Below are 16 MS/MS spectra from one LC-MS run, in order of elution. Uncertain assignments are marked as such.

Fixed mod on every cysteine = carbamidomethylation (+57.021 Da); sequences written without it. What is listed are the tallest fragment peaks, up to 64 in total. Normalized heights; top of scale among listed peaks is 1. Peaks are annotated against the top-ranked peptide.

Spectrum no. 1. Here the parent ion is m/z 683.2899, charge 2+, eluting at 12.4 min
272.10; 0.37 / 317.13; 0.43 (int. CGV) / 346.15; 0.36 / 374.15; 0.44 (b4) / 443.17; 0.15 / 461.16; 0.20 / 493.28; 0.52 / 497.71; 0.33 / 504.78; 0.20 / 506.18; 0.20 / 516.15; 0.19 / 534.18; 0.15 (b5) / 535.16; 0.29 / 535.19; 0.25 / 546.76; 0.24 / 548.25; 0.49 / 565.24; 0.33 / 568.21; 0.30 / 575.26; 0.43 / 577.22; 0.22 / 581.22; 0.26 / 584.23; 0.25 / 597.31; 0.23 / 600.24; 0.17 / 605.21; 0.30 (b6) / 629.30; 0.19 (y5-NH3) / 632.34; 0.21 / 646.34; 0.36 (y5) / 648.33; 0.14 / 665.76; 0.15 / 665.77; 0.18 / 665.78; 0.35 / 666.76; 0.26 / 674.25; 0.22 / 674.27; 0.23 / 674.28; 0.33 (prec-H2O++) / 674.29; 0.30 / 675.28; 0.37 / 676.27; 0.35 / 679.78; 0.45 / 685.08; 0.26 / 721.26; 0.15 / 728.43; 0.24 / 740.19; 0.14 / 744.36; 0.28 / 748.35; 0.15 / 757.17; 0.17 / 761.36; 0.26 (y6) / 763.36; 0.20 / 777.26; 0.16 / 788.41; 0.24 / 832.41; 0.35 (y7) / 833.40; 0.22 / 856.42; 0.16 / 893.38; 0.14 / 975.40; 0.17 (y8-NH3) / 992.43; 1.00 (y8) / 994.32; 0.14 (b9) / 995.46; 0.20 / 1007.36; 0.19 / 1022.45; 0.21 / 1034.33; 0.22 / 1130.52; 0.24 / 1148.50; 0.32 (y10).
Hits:
#1 GCGVCAN(+0.98)NCPKK 0.99
Measured neutral mass: 1364.565 Da

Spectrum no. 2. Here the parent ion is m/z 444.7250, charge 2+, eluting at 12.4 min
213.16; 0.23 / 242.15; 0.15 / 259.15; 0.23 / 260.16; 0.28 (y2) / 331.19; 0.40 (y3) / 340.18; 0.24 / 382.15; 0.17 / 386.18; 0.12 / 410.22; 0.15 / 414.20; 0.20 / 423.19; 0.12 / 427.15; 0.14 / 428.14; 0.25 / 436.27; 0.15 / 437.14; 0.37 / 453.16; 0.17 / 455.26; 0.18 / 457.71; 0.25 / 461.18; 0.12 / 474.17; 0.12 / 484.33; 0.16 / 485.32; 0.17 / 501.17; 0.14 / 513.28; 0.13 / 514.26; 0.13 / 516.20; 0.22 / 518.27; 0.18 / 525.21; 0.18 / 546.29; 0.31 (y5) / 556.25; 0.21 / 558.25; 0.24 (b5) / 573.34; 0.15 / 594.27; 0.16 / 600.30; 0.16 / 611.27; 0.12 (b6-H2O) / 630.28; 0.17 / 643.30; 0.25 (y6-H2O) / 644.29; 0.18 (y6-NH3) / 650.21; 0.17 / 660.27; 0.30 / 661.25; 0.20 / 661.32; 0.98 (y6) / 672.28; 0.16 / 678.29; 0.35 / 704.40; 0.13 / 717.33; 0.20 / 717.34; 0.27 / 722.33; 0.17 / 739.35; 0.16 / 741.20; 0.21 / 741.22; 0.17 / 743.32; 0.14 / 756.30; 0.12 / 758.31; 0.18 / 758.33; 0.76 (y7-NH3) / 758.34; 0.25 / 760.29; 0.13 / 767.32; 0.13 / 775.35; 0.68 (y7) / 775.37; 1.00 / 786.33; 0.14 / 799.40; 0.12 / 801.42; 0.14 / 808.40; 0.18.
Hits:
#1 LNDSQAP(+15.99)K 0.70
Measured neutral mass: 887.435 Da

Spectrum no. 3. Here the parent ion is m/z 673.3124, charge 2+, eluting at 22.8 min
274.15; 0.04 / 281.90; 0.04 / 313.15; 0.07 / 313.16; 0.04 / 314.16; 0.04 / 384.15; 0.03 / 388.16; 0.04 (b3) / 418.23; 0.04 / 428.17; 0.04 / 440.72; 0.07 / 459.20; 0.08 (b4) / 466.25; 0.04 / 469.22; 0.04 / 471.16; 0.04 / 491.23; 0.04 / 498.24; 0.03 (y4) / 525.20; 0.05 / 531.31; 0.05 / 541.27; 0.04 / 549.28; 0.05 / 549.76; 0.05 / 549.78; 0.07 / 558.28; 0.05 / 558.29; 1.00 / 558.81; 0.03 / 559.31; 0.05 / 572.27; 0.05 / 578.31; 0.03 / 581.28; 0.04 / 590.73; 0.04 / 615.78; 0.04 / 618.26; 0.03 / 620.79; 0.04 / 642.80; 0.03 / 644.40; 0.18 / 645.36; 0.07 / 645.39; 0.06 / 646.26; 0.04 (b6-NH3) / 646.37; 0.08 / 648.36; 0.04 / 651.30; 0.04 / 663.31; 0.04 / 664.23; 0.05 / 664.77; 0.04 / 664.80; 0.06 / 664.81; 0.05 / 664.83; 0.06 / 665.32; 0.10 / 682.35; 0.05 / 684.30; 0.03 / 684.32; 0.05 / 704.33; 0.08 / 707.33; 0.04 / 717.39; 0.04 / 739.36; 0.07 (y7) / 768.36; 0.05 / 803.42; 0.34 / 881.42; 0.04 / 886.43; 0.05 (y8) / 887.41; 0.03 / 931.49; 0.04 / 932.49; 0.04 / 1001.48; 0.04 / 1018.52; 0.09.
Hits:
#1 LCNAFGPSGHER via the M+1 peak 0.45
Measured neutral mass: 1344.610 Da (M+1 peak)

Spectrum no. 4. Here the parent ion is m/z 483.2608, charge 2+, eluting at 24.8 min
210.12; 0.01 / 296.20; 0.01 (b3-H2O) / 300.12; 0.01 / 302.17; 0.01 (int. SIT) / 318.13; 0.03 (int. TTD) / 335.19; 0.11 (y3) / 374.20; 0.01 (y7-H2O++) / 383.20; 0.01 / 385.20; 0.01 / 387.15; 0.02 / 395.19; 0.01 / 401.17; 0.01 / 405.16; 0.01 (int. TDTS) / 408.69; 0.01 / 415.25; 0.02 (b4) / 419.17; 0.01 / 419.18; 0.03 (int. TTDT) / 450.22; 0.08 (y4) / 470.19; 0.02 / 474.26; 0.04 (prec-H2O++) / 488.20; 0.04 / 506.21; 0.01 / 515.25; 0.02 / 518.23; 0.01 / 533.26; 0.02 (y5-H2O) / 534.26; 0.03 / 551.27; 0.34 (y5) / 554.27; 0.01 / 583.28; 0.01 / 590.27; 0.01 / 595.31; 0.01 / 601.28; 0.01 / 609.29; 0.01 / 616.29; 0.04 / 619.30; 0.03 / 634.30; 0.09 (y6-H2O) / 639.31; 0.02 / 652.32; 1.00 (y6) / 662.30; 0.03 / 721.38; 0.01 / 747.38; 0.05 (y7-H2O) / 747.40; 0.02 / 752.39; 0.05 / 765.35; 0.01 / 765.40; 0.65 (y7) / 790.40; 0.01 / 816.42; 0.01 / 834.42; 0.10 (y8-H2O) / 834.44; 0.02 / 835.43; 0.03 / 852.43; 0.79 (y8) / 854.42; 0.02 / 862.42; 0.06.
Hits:
#1 ISITTDTSK 0.75
Measured neutral mass: 964.507 Da

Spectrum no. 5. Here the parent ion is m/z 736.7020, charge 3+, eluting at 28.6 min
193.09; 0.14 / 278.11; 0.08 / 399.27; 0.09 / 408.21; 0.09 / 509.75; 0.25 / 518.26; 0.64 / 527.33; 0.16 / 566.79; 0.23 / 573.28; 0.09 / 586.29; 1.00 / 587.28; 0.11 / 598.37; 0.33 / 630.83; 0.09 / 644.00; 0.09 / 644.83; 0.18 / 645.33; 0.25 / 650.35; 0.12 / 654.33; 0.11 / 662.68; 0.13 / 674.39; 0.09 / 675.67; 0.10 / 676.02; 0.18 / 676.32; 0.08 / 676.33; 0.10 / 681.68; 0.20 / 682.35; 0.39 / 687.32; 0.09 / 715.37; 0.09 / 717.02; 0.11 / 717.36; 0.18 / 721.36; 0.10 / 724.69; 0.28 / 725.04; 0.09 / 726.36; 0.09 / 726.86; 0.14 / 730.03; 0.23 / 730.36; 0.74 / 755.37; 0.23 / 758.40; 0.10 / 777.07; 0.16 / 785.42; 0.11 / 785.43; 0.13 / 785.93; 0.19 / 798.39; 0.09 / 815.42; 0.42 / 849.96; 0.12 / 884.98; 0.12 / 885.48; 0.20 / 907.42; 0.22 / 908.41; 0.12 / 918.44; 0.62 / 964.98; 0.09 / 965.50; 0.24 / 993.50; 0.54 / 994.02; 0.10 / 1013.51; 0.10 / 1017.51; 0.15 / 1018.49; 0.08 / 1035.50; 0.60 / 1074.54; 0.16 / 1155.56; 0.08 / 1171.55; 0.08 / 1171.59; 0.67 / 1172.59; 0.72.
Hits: none found
Measured neutral mass: 2207.084 Da

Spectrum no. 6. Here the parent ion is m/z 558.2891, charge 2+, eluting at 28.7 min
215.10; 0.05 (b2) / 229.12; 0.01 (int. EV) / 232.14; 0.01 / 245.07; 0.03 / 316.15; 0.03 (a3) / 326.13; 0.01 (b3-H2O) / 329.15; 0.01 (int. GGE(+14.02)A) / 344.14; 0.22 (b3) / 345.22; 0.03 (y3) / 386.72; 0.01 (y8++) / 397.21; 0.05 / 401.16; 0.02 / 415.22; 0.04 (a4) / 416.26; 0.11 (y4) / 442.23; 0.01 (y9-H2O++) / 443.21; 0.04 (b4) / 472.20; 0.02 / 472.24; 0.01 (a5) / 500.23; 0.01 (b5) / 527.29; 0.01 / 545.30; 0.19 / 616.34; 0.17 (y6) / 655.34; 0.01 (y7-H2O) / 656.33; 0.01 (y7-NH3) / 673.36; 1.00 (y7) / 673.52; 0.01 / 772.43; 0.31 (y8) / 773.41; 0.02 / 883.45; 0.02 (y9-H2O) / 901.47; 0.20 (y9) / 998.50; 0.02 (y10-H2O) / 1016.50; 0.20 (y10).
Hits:
#1 VDEVGGE(+14.02)ALGR 0.55
Measured neutral mass: 1114.564 Da

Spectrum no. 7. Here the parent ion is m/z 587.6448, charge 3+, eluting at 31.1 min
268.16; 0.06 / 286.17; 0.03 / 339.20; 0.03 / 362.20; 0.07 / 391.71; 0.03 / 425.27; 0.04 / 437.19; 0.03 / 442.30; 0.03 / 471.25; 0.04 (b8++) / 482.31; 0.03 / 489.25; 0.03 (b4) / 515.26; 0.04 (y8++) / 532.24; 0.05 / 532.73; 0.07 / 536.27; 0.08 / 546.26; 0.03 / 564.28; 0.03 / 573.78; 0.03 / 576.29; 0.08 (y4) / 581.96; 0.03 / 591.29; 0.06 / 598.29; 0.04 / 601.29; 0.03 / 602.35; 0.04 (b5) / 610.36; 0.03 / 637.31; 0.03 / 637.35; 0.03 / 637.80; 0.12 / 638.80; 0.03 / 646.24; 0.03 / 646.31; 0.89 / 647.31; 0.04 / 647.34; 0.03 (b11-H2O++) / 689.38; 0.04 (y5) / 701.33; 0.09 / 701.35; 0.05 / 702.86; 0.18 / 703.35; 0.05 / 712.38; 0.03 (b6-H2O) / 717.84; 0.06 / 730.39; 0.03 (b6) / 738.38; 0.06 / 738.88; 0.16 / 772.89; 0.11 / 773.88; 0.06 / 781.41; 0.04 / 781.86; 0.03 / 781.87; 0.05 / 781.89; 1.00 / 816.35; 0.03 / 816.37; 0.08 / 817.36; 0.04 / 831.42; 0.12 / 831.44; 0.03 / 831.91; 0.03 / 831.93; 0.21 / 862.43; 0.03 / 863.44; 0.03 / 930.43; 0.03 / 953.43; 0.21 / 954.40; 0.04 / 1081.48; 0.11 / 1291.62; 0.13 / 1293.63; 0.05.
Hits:
#1 IHTHIQPNEIQLCR via the M+2 peak 0.70
Measured neutral mass: 1759.913 Da (M+2 peak)

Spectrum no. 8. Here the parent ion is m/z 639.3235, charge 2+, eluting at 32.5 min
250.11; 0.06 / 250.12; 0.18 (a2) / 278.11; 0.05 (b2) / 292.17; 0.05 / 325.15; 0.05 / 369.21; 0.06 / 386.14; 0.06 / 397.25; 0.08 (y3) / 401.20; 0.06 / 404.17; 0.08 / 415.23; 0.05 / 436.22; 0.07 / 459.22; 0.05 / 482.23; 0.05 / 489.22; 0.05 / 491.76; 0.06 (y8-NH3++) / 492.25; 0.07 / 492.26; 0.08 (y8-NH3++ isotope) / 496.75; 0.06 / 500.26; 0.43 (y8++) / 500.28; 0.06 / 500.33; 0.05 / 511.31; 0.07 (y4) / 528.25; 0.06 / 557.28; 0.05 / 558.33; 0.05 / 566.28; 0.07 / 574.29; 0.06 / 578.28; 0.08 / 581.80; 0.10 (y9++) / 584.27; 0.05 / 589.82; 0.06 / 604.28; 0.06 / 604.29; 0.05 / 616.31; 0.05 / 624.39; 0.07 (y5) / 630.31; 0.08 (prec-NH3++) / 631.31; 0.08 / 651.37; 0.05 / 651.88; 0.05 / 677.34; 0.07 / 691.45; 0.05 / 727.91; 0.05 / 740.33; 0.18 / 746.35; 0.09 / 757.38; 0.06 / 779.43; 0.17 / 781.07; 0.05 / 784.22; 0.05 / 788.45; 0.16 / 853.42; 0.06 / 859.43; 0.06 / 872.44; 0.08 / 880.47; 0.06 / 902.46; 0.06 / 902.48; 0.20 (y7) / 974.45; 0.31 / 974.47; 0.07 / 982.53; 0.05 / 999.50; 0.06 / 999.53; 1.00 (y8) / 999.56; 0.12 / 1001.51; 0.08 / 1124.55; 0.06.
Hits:
#1 NYPDYINHIK via the M+1 peak 0.99
Measured neutral mass: 1276.632 Da (M+1 peak)

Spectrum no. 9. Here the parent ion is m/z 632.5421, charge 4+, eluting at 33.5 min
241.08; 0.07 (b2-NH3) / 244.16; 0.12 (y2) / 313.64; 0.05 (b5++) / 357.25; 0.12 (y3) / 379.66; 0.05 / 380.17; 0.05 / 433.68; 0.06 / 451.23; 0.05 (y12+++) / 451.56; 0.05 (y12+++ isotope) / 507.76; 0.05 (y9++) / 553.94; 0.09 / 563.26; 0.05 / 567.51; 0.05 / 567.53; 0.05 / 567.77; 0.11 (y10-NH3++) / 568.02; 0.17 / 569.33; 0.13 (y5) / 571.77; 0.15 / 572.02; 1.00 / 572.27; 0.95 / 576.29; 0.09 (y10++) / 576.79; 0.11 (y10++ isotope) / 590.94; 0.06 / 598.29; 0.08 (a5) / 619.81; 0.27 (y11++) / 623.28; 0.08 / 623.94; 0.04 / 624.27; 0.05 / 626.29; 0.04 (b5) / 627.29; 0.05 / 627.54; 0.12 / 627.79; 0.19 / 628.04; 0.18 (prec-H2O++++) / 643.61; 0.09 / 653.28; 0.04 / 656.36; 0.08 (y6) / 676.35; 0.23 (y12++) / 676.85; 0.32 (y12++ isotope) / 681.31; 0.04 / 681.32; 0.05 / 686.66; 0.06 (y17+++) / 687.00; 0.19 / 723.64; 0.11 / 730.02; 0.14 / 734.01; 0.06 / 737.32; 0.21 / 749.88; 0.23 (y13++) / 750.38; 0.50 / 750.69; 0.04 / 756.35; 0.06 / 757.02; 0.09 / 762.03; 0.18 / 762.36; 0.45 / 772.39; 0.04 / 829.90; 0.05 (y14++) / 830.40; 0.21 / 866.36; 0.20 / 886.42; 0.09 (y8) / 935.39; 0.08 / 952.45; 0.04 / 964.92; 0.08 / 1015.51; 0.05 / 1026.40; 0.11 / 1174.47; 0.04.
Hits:
#1 QEPDRNECFLSHKDDSPDLPK 0.75
Measured neutral mass: 2526.139 Da

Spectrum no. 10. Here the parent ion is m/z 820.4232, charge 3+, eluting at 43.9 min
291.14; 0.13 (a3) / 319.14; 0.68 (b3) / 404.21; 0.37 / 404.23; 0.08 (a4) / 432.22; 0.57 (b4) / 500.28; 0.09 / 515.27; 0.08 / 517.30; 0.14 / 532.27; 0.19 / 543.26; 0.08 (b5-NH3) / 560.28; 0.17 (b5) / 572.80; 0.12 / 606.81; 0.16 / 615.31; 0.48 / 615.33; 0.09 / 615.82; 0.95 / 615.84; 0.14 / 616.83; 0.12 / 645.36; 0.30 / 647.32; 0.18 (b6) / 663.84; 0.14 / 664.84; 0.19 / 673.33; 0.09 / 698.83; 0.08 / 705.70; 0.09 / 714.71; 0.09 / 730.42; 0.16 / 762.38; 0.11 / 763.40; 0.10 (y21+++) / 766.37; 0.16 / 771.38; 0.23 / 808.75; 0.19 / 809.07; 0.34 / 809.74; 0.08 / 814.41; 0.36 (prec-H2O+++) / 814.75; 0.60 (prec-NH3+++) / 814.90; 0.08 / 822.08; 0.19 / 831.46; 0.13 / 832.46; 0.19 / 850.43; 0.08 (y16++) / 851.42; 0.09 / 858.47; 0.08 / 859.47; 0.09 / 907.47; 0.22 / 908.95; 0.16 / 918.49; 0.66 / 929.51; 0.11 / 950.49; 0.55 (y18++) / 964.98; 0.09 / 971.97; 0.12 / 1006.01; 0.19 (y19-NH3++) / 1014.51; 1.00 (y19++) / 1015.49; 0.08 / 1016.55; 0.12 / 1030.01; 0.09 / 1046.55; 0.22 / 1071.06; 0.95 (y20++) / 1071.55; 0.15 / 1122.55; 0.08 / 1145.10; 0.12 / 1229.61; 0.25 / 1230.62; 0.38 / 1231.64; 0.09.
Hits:
#1 NGFIQSLKDDPSQSTN(-17.03)VLGEAKK 0.25
#2 NGFIQSLKDDPSQ(-17.03)STNVLGEAKK 0.10
Same sequence; the site is what is uncertain.
Measured neutral mass: 2458.248 Da

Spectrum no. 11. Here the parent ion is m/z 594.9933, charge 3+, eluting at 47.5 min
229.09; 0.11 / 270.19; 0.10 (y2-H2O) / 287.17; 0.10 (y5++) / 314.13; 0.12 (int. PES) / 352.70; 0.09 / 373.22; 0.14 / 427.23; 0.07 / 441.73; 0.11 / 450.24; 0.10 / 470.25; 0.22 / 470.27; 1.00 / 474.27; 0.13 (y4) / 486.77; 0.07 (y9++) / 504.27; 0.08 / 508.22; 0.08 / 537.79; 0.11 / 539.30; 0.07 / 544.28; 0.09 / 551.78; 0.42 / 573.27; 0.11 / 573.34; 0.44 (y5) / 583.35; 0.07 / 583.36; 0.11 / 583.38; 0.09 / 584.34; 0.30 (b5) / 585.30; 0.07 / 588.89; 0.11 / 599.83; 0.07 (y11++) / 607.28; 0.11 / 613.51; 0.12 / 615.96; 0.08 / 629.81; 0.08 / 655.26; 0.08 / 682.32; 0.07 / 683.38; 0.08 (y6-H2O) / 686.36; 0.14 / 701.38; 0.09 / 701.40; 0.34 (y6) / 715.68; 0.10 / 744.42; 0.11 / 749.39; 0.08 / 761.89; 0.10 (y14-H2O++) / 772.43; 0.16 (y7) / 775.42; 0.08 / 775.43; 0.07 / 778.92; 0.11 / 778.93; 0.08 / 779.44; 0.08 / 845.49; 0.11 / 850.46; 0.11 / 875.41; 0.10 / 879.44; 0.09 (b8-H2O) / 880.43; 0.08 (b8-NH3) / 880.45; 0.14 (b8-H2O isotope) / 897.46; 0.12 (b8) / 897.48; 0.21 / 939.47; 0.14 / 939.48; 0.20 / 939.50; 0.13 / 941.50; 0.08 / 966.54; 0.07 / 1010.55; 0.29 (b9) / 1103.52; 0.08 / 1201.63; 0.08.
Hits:
#1 KIDNLPESIAQVEGLR via the M+1 peak 0.90
Measured neutral mass: 1781.958 Da (M+1 peak)

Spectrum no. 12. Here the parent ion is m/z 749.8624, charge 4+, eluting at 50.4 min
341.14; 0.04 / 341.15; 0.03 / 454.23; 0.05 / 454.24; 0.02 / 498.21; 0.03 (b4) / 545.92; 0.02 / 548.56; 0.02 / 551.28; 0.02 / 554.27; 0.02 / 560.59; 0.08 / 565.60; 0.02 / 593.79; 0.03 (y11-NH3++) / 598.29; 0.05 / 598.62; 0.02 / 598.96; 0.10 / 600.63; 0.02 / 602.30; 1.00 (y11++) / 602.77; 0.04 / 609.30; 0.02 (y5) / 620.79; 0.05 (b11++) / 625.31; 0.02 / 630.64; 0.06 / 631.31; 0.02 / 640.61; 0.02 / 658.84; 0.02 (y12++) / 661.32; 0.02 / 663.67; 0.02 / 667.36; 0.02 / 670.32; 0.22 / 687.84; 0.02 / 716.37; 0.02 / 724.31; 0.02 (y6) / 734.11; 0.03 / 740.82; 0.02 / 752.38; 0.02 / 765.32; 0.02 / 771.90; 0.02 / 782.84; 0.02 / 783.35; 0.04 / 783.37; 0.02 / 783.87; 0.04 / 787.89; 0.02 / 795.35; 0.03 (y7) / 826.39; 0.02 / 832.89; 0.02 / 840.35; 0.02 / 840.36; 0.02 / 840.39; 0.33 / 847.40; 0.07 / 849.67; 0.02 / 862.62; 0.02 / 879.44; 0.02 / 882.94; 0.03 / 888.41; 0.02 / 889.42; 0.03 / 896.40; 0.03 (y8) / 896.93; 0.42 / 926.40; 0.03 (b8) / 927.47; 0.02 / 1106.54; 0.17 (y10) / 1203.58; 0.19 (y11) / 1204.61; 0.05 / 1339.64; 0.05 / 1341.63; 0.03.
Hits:
#1 SHCIAEVEKDAIPETLPPLTADFAEDK 0.40
Measured neutral mass: 2995.420 Da

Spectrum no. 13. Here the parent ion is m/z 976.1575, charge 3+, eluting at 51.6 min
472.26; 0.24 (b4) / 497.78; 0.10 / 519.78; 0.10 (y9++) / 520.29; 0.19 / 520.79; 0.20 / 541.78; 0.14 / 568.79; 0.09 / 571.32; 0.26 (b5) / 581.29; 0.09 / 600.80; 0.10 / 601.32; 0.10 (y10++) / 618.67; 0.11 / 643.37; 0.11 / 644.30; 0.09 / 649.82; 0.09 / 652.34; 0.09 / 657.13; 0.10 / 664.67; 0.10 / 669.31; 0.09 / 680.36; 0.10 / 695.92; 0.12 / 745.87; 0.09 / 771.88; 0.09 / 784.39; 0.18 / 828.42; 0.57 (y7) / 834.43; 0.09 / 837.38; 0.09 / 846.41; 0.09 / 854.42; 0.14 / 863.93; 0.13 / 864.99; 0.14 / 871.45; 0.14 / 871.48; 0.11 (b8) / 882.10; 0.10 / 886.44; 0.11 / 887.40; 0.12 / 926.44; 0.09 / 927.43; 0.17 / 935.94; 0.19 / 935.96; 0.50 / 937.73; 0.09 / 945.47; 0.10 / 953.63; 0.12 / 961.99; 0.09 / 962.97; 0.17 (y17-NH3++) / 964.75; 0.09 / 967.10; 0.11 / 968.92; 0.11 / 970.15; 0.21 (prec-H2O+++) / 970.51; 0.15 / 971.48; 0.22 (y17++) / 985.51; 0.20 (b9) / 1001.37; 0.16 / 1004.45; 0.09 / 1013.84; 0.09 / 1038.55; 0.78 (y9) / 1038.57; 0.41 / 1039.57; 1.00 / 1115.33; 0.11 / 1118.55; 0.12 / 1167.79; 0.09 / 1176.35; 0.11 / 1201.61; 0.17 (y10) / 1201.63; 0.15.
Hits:
#1 PFQVVATQNPVEQEGTYPLPEAQLDR 0.90
Measured neutral mass: 2925.451 Da

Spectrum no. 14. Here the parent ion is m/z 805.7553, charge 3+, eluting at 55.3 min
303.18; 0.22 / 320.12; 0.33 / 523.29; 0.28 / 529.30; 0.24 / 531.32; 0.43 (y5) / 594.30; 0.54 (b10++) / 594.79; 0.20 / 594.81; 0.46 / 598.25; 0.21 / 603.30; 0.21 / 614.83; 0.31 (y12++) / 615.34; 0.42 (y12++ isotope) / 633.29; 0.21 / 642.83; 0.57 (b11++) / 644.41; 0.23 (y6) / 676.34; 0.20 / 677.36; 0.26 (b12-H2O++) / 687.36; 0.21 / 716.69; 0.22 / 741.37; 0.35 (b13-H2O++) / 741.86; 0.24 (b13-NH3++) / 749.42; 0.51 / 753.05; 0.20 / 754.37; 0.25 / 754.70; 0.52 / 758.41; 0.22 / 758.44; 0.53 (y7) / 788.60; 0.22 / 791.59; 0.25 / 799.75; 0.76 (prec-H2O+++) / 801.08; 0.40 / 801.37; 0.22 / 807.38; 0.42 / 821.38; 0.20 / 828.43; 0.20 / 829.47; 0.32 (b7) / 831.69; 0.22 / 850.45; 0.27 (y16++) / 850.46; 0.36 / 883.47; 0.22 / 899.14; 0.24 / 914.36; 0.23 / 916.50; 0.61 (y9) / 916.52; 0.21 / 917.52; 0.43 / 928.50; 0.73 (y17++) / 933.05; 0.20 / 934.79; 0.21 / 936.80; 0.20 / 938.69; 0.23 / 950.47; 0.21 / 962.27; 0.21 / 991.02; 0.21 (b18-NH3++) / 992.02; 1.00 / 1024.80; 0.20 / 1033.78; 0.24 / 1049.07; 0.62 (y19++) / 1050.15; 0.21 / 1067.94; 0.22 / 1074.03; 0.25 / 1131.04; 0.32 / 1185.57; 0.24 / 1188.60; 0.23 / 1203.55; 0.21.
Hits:
#1 NGFIQRLKDDPSQSANLLAEAK 0.40
Measured neutral mass: 2414.244 Da

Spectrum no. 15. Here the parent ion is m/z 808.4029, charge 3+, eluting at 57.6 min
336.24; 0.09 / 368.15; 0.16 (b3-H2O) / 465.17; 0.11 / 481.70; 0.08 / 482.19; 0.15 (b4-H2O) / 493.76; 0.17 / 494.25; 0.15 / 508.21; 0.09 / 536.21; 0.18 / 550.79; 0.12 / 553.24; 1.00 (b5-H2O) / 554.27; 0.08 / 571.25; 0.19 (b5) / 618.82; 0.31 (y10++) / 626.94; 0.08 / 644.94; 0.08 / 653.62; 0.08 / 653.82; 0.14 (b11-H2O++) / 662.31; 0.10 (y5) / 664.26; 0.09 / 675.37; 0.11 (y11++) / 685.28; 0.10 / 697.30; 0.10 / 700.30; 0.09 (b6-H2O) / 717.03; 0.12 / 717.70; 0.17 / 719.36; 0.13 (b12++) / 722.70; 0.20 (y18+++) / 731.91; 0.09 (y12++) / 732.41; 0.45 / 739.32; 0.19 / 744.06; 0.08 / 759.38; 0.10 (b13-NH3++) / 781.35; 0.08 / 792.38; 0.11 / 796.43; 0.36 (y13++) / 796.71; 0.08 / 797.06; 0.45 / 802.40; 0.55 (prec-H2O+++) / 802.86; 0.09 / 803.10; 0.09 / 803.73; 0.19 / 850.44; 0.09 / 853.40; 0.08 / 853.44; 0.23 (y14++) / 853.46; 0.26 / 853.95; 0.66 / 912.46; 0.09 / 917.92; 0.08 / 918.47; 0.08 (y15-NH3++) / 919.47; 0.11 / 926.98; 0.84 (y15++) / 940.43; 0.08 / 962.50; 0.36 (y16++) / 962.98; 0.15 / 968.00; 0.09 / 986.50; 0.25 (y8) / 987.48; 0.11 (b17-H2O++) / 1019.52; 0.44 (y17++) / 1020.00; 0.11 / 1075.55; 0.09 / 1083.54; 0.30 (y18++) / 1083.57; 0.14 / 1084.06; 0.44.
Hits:
#1 EQQNAFNEILHLPNLTEEQR 0.75
Measured neutral mass: 2422.187 Da

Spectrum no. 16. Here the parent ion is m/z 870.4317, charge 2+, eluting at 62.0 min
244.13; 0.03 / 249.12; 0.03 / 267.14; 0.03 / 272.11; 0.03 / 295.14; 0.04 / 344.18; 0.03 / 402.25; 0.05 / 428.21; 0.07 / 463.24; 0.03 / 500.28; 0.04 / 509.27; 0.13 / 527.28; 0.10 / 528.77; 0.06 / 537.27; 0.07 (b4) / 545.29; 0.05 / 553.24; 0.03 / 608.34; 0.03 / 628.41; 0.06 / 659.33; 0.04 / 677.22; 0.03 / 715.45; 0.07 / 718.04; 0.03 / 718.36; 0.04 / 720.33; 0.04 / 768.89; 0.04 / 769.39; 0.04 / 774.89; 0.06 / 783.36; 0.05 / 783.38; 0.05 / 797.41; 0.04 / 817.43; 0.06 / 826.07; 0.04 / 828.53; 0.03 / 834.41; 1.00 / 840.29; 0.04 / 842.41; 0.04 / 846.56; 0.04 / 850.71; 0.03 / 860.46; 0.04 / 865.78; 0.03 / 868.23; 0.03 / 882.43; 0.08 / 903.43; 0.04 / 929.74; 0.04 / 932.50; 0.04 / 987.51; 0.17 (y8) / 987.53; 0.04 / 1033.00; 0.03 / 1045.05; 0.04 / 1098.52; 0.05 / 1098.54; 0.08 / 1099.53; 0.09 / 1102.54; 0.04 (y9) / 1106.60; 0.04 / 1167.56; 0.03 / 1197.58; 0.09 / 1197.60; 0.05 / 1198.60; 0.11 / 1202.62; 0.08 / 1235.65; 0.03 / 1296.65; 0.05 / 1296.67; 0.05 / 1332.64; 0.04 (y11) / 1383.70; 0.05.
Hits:
#1 FFLETN(+0.98)PIDSIEWK 0.25
Measured neutral mass: 1738.849 Da

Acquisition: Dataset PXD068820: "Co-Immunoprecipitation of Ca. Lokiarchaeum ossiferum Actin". Origin (species): Candidatus Lokiarchaeum ossiferum. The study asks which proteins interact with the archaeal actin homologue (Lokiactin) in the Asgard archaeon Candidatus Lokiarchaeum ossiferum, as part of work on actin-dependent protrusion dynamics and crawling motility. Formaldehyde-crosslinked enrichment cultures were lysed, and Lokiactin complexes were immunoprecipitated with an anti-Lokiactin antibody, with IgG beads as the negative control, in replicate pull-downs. Sample conditions: material: formaldehyde-crosslinked cell lysate; treatment: IgG beads (control); extract: immunoprecipitation, on-bead digest. The proteins were cleaved with trypsin. Tandem mass spectra were obtained on timsTOF HT.